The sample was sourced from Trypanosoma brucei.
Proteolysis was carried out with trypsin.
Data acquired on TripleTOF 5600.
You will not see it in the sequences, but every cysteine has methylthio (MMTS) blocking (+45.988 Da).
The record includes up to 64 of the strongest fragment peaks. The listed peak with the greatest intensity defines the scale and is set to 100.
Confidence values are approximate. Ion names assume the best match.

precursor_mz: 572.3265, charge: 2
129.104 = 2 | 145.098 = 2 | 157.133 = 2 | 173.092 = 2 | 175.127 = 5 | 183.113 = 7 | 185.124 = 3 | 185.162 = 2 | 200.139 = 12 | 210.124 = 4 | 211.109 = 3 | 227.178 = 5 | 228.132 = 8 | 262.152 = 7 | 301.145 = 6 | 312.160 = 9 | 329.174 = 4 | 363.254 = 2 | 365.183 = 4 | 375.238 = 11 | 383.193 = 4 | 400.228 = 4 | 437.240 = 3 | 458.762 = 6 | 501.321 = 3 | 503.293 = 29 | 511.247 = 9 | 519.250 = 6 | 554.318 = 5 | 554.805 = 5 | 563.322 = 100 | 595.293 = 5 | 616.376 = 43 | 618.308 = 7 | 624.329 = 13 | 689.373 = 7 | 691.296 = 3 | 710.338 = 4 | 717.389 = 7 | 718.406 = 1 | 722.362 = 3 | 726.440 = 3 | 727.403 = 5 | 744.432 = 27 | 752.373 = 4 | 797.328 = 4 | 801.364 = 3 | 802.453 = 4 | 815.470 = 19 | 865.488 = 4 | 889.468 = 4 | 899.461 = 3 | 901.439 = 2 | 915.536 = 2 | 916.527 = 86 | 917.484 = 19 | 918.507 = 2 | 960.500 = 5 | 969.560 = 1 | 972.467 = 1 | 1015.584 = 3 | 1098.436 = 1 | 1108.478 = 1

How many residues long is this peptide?
Its length is 10 residues.

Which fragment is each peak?
y2 +SR = 262.152, y3 +L = 375.238, y4 +Q = 503.293, y5 +L = 616.376, y6 +Q = 744.432, y7 +A = 815.470, y8 +T = 916.527, y8^2 = 458.762, y9 +V = 1015.584, b2 +QV = 228.132, b3 +T = 329.174, b4 +A = 400.228, b9 = 969.560, y6-H2O = 726.440, y6-NH3 = 727.403, y8-NH3 = 899.461, b2-H2O = 210.124, b2-NH3 = 211.109, b3-NH3 = 312.160, b4-NH3 = 383.193, b5-NH3 = 511.247, b6-NH3 = 624.329, b7-NH3 = 752.373, b8-NH3 = 865.488, a2 = 200.139, parent-H2O^2 = 563.322, internal TA-CO = 145.098, internal TA = 173.092, internal TAQ = 301.145

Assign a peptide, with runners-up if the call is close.
QVTAQLQLSR (confidence 99%)

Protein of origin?
Zinc finger protein, putative (Tb09.211.2990, Q38DK7), residues 272 to 281.

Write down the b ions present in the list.
b2, b3, b4 and b9.

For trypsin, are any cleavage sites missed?
None.